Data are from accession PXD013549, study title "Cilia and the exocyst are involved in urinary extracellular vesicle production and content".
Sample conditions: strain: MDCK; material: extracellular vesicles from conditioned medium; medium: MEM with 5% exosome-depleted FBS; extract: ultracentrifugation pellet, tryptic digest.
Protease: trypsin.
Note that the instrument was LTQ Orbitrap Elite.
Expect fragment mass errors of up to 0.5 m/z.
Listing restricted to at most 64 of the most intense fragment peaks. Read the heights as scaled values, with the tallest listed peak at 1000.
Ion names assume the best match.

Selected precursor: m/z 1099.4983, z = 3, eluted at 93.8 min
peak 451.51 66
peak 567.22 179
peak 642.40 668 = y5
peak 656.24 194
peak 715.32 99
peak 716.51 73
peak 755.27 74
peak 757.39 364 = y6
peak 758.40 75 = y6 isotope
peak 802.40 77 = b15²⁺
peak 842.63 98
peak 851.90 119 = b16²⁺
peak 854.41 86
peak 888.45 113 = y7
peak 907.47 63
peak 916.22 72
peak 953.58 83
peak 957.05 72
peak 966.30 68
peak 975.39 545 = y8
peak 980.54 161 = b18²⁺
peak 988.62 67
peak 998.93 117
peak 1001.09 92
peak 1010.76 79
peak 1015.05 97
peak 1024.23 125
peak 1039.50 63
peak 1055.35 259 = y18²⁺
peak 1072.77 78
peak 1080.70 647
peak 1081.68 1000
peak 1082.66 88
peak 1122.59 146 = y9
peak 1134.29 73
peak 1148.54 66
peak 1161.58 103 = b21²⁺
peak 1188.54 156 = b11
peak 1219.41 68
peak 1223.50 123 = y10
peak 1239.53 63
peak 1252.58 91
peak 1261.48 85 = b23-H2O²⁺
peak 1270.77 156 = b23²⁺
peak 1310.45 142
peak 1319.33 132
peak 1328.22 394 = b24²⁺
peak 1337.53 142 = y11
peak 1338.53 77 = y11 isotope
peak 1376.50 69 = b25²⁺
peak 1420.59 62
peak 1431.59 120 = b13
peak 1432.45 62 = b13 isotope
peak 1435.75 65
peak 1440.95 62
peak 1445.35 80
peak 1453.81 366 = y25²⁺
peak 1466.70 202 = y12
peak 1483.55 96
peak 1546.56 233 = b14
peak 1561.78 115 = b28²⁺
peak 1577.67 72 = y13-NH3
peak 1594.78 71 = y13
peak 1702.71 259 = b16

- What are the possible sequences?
  AGVYPEKDQAENEDGVQENTFSMDPQLER
Est. probability: 99%
Could also be: -

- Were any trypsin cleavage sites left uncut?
  1, on the C-terminal side of K7.

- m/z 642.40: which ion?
  At m/z 642.40 the ion is y5, which denotes the last 5 residues (PQLER), charge 1+.

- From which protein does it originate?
  Queuine tRNA-ribosyltransferase catalytic subunit 1 (QTRT1, A0A8I3S7Q4), residues 893 to 921; it is shared, with other genes numbering 1.